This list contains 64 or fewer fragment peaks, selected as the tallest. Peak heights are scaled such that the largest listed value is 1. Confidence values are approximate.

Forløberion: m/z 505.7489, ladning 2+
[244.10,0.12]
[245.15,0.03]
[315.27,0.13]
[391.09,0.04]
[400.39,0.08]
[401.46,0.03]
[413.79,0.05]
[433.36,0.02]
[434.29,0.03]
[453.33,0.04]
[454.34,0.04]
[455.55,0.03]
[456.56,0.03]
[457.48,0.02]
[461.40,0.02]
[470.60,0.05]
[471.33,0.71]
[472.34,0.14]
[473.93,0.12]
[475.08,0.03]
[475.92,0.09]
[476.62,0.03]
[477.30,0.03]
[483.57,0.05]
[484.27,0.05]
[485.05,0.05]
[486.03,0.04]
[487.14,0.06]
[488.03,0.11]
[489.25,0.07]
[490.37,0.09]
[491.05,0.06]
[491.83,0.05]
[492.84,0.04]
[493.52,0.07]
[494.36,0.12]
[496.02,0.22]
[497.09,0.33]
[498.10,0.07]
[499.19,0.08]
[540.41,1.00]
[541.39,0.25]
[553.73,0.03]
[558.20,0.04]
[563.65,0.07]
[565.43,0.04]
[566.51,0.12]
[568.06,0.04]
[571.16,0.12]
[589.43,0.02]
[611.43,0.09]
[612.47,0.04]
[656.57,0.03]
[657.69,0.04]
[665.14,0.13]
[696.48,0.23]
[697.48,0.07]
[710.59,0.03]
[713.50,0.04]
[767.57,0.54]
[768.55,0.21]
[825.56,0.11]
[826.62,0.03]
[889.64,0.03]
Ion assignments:
mz,ion
244.10,y3 +PGA
315.27,y4 +A
540.41,y7 +PGA
611.43,y8 +A
400.39,b4
471.33,b5 +A
696.48,b8 +PGA
767.57,b9 +A
453.33,b5-H2O
497.09,p-H2O^2
472.34,b5 isotope
541.39,y7 isotope
612.47,y8 isotope
697.48,b8 isotope
768.55,b9 isotope
Rank 1: AQEAAPGAAPGA, probability 0.90
Monoisotopic mass: 1009.4829 Da
Bonds covered: 4 of 11
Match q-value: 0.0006
Protein: Oleosin (SELMODRAFT_403436, D8QRE7)
Position in protein: 139-150
Taxon: Selaginella moellendorffii
Order not fixed by the main ion series: A1-A4, P6-A8, P10-A12

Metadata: The sample was taken from Selaginella moellendorffii. Conditions of this sample: run type: fraction series; material: green tissue; extract: native protein extract, size exclusion chromatography; fraction: SEC fraction 04. Cleavage enzyme: trypsin. Instrument used: Orbitrap Fusion Lumos. Fragment masses are of low resolution, good to about 0.5 m/z.